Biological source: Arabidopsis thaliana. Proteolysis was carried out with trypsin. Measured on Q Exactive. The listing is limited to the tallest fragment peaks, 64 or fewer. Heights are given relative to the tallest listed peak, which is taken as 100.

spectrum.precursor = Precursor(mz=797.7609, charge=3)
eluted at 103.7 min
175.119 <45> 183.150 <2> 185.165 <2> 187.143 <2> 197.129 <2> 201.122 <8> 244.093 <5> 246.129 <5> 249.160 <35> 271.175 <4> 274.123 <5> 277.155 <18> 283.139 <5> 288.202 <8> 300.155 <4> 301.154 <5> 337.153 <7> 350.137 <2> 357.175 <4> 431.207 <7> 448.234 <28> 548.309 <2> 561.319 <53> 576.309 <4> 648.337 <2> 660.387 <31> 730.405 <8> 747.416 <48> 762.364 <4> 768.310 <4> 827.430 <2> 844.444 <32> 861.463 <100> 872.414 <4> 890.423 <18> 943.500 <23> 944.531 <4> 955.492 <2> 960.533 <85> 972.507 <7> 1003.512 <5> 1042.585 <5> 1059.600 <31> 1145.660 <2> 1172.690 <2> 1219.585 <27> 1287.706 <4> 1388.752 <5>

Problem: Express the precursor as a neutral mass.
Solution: Taking the proton mass 1.00728 off the m/z and then multiplying by 3 gives 2390.261 Da.

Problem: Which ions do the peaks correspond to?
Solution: 175.119 y1 +R | 288.202 y2 +I | 448.234 y3 +C[Carbamidomethyl] | 561.319 y4 +L | 660.387 y5 +V | 747.416 y6 +S | 861.463 y7 +N | 960.533 y8 +V | 1059.600 y9 +V | 1172.690 y10 +I | 1287.706 y11 +D | 1388.752 y12 +T | 277.155 b2 +LY | 576.309 b5 +EGL | 762.364 b7 +AD | 890.423 b8 +Q | 1003.512 b9 +L | 1219.585 b11 +TD | 271.175 y2-NH3 | 431.207 y3-NH3 | 844.444 y7-NH3 | 943.500 y8-NH3 | 1042.585 y9-NH3 | 872.414 b8-H2O | 249.160 a2 | 548.309 a5 | 244.093 int. DQ | 246.129 int. LC[Carbamidomethyl]-CO | 274.123 int. LC[Carbamidomethyl] | 300.155 int. EGL | 350.137 int. YEG | 357.175 int. DQL

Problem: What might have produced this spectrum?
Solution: LYEGLADQLTDIVVNSVLC[Carbamidomethyl]IR
Conf.: 0.99